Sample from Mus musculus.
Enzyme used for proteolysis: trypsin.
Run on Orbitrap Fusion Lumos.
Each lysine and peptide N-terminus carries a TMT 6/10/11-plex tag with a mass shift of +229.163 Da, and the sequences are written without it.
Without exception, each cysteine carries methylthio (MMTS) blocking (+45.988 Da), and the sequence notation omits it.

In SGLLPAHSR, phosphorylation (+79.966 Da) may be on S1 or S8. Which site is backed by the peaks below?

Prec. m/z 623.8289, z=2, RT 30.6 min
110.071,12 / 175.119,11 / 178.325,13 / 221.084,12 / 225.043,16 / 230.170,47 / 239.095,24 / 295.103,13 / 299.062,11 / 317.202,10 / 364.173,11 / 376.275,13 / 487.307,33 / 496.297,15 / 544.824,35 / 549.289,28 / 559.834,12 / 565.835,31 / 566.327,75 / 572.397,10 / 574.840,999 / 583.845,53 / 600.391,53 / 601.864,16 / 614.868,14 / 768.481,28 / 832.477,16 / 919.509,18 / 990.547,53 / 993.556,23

A modification at S8 accounts for b3 at 487.307, b4 at 600.391 and b6 at 768.481, whereas one at S1 does not. SGLLPAHS(+79.97)R, with S8 as the site.

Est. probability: 0.99
Peak annotations:
mz,ion
110.07,imm H
175.12,y1
230.17,cleaved tag
317.20,b1
487.31,b3
549.29,y5-H3PO4
572.40,a4
574.84,parent-H3PO4++
600.39,b4
768.48,b6
832.48,y8-H3PO4